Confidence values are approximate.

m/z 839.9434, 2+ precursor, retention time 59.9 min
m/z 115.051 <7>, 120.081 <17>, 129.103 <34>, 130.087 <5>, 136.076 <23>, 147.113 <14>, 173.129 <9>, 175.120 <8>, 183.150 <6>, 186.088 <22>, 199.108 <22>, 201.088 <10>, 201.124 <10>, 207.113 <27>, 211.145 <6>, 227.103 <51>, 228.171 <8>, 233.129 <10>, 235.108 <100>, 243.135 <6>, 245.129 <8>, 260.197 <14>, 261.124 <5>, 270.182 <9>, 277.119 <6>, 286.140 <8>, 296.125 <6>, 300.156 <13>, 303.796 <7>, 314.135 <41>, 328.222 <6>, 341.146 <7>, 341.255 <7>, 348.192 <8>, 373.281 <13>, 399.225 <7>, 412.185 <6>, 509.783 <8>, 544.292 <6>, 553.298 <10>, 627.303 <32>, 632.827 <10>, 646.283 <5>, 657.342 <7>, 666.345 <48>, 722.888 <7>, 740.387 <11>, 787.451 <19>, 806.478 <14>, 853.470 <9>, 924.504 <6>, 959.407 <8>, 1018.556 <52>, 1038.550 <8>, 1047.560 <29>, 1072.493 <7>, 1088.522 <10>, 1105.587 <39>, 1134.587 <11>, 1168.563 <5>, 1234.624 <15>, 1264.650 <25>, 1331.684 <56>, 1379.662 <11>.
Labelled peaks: 147.113 y1 +K, 260.197 y2 +L, 373.281 y3 +L, 806.478 y7, 1018.556 y9 +PD, 509.783 y9++, 1105.587 y10 +S, 553.298 y10++, 1234.624 y11 +E, 1331.684 y12 +P, 666.345 y12++, 722.888 y13++ +L, 235.108 b2 +YA, 348.192 b3 +L, 129.103 y1-H2O, 130.087 y1-NH3, 544.292 y10-H2O++, 657.342 y12-H2O++, 207.113 a2, 183.150 internal LP-CO, 199.108 internal PE-CO, 211.145 internal LP, 227.103 internal PE, 296.125 internal PES-H2O, 314.135 internal PES, 646.283 internal PDGNYV, 136.076 imm. Y
Interpretation: YALPESPDGNYVLLK, 0.99
Mods: none
Monoisotopic mass: 1677.8614 Da
Intensity explained: 62%
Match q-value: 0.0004
From protein: Multifunctional protein ADE2-like (LOC116293642, A0A6P8HPG3)
Position in protein: 27-41
Stretches of unproven order: Y1-A2, P7-D8, G9-V12

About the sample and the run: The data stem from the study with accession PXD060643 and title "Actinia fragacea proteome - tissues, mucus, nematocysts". Sample organism: Actinia fragacea. Sample conditions: extract: SDT buffer protein extract, trypsin digest. Cleaved with trypsin. Peptides were fragmented with HCD and the spectra were recorded on Q Exactive HF.